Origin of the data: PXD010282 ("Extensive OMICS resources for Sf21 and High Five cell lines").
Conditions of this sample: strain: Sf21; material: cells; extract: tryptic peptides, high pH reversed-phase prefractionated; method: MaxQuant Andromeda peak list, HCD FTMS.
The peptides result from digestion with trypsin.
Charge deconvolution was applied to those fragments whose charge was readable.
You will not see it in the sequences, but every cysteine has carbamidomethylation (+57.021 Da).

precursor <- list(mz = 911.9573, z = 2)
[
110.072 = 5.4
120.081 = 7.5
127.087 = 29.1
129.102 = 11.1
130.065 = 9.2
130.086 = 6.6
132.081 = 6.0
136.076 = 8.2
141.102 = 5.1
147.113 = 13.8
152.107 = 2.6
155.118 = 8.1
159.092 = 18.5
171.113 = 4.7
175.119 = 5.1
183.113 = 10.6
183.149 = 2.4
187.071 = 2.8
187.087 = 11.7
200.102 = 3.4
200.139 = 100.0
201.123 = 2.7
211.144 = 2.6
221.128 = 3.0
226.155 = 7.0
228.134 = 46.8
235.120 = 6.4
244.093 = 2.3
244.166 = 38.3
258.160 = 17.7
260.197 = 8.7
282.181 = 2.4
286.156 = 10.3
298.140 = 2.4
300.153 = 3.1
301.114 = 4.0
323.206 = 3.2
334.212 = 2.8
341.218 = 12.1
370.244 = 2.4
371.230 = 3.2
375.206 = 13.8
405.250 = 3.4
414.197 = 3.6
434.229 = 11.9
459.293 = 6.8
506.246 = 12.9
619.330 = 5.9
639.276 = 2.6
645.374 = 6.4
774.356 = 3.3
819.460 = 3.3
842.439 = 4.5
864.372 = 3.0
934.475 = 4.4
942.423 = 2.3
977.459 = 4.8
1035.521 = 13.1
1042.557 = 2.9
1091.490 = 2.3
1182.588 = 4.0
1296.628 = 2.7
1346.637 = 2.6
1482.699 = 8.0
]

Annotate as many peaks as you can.
147.113  y1 +K
244.166  y2 +P
375.206  y3 +M
506.246  y4 +M
619.330  y5 +I
934.475  y8 +DSL
1035.521  y9 +T
1182.588  y10 +F
1296.628  y11 +N
1482.699  y13 +GE
228.134  b2 +NI
341.218  b3 +L
1091.490  b10
129.102  y1-H2O
130.086  y1-NH3
226.155  y2-H2O
323.206  b3-H2O
200.139  a2
171.113  internal LG
183.113  internal SL-H2O
187.071  internal GE
201.123  internal SL
244.093  internal EN
300.153  internal LGE
301.114  internal GEN
414.197  internal LGEN
120.081  imm(F)

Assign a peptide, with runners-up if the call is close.
NILGENFTDSLIMMPK, probability 0.99

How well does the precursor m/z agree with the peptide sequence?
The m/z calculates to 911.9575, so the error is -0.2 ppm.

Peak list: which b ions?
b2, b3 and b10.